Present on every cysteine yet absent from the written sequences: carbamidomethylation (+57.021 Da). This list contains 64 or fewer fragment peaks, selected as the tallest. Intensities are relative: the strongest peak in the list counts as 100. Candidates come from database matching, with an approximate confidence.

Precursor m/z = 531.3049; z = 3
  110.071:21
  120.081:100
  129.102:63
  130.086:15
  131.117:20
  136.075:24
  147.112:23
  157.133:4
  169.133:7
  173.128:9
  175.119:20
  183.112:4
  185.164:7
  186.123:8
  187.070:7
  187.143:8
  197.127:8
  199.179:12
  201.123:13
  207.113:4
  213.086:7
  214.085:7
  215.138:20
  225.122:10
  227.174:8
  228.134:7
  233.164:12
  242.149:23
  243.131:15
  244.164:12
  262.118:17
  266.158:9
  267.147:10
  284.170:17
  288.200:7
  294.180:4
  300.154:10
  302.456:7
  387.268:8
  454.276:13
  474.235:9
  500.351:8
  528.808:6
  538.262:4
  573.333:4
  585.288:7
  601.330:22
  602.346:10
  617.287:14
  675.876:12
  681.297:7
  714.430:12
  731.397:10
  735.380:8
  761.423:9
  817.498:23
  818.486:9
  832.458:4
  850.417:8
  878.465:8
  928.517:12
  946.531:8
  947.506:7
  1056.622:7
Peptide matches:
  LQFFKDVLFGIHK | 99%
Molecular formula: C79H118N18O17
Error: +0.4 ppm
Share of listed intensity explained: 47%
Bonds covered: 8 of 12
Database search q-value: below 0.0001
Protein: Protein kinase C and casein kinase substrate in neurons protein 2 (100121912, A0A7M7TCW3)
Residues: 270-282
Residues the ladder does not order: L1-Q2, D6-V7, L8-F9, G10-I11
Labelled peaks:
  110.071:21 immonium H
  120.081:100 immonium F
  129.102:63 y1-H2O
  130.086:15 y1-NH3
  131.117:20 none
  136.075:24 none
  147.112:23 y1
  157.133:4 none
  169.133:7 none
  173.128:9 none
  175.119:20 none
  183.112:4 none
  185.164:7 none
  186.123:8 none
  187.070:7 none
  187.143:8 none
  197.127:8 none
  199.179:12 none
  201.123:13 none
  207.113:4 none
  213.086:7 none
  214.085:7 none
  215.138:20 none
  225.122:10 b2-NH3
  227.174:8 none
  228.134:7 none
  233.164:12 none
  242.149:23 b2
  243.131:15 none
  244.164:12 none
  262.118:17 none
  266.158:9 y2-H2O
  267.147:10 y2-NH3
  284.170:17 y2
  288.200:7 none
  294.180:4 none
  300.154:10 none
  302.456:7 none
  387.268:8 none
  454.276:13 y4
  474.235:9 none
  500.351:8 none
  528.808:6 y9^2+
  538.262:4 int. FFKD
  573.333:4 none
  585.288:7 none
  601.330:22 none
  602.346:10 y10^2+
  617.287:14 none
  675.876:12 y11^2+
  681.297:7 none
  714.430:12 y6
  731.397:10 y12-NH3^2+
  735.380:8 none
  761.423:9 none
  817.498:23 none
  818.486:9 none
  832.458:4 none
  850.417:8 none
  878.465:8 b7
  928.517:12 y8
  946.531:8 none
  947.506:7 none
  1056.622:7 y9

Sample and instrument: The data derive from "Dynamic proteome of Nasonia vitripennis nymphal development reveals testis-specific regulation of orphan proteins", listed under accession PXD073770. Organism: Nasonia vitripennis. Enzyme: trypsin. The instrument in this experiment was Q Exactive HF.